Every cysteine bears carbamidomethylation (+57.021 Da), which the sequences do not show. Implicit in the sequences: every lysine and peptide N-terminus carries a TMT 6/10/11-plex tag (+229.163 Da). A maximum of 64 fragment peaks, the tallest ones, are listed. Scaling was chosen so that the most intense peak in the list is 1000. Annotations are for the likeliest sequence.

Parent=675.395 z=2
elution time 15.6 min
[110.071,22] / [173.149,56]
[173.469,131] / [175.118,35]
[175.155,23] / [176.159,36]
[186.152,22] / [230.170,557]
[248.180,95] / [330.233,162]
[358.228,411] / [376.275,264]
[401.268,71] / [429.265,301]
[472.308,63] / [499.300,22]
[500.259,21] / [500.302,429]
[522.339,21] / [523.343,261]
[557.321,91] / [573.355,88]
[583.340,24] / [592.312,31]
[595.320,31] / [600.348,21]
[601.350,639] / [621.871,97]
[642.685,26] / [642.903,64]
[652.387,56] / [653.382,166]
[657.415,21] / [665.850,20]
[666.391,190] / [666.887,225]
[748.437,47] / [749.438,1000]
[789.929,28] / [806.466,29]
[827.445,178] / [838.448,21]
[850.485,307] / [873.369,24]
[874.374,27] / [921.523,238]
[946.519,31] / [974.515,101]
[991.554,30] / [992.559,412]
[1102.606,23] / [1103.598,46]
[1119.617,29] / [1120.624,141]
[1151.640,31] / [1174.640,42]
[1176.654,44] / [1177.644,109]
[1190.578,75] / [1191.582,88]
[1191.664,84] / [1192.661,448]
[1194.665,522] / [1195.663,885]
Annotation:
376.275  y1 +K
523.343  y2 +F
652.387  y3 +E
749.438  y4 +P
850.485  y5 +T
921.523  y6 +A
992.559  y7 +A
358.228  b1 +Q
429.265  b2 +A
500.302  b3 +A
601.350  b4 +T
827.445  b6 +PE
974.515  b7 +F
583.340  b4-H2O
330.233  a1
401.268  a2
472.308  a3
573.355  a4
946.519  a7
666.391  p-H2O^2+
230.170  cleaved tag
666.887  p-H2O^2+ isotope
Assignment: QAATPEFK
Estimated probability: 0.99
Mods: only the fixed ones | Molecular formula: C56[13C]8H102N12[15N]2O17 | Cleavages seen: 7 of 7 | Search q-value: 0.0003 | Protein: Serine hydroxymethyltransferase (CTHT_0016310, G0S282) | Residues: 317-324 | Organism: Chaetomium thermophilum | Precursor neutral mass: 1348.775 Da | Stretches of unproven order: none

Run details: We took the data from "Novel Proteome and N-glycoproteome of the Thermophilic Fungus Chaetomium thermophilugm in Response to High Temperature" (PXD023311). Sample organism: Thermochaetoides thermophila. Conditions of this sample: strain: CGMCC 3.17990; material: mycelium; medium: CCM medium; time: 3 days growth; temperature: 30, 50 and 55 °C mixed in one TMT set; fraction: 1. The protease here was trypsin. Fragment spectra were generated by HCD and measured on Q Exactive Plus.